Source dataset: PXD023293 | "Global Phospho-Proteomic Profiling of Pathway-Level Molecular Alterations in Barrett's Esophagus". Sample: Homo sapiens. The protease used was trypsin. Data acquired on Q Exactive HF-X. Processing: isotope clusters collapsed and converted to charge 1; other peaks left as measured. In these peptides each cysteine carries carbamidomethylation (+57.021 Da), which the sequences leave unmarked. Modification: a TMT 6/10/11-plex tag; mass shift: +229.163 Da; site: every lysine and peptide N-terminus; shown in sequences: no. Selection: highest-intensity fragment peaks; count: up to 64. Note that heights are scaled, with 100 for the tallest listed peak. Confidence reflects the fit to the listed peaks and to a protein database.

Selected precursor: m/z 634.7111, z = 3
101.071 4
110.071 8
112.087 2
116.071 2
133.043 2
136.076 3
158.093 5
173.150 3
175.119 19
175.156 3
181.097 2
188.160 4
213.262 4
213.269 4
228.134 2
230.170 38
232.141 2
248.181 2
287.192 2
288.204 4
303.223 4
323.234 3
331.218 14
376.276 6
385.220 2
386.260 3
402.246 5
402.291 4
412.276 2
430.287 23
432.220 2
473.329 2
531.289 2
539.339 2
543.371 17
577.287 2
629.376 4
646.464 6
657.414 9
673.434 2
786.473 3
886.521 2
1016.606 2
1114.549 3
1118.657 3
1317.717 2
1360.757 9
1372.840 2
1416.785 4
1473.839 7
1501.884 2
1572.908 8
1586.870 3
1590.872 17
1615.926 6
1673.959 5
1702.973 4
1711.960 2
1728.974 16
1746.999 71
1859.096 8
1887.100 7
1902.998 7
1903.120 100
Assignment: TVINQTQKENLR
Probability correct: 99%
PTMs: only the fixed ones
Theoretical neutral mass: 1901.1100 Da
Backbone bonds with an ion: 9 of 11
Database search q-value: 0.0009
Protein match: Large ribosomal subunit protein uL29 (RPL35, P42766)
Order not fixed by the main ion series: Q5-T6, Q7-K8
Fragment annotation:
101.071 → immonium Q
112.087 → immonium R-NH3
158.093 → y1-NH3
175.119 → y1
230.170 → intact tag
288.204 → y2
303.223 → a1
331.218 → b1
385.220 → y3-NH3
402.246 → y3
402.291 → a2
412.276 → b2-H2O
430.287 → b2
531.289 → y4
543.371 → b3
657.414 → b4
886.521 → b6
1016.606 → y6